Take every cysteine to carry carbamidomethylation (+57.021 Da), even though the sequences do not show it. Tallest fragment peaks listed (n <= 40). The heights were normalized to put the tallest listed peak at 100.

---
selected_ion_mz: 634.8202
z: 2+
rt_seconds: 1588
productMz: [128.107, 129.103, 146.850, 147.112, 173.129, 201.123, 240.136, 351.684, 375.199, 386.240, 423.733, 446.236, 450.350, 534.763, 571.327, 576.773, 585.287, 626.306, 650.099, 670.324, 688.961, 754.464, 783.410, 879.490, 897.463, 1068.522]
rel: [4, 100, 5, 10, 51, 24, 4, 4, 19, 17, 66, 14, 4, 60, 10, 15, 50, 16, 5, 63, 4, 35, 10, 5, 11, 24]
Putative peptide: VTGNNISHANNK
Match probability: 0.99
Mods: none
Chemical formula: C51H85N19O19
Calculated monoisotopic mass: 1267.6269 Da
Bond coverage: 8 of 11
Protein: Large ribosomal subunit protein bL28 (rpmB, Q88C99)
Residues: 13-24
Cleavage: one end was not made by the enzyme
Assigned peaks: y1+ = 147.112, y3+ = 375.199, y4+ = 446.236, y6+ = 670.324, y7+ = 783.410, y8+ = 897.463, y10+ = 1068.522, y10++ = 534.763, y11++ = 585.287, b2+ = 201.123, y1-H2O+ = 129.103, y11-NH3++ = 576.773, b3-H2O+ = 240.136, a2+ = 173.129, prec-NH3++ = 626.306

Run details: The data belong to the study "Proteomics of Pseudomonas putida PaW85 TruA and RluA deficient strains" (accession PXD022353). Sample species: Pseudomonas putida KT2440. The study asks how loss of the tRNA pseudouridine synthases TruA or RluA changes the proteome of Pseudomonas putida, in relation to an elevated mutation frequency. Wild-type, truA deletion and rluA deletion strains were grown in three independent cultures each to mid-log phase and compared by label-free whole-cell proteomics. Sample details: strain: PaW85 (KT2440 isogenic); material: whole cells; genotype: rluA deletion; medium: M9 glucose + casamino acids; time: mid-log phase. Digestion was done with trypsin. The spectra were recorded on LTQ Orbitrap XL.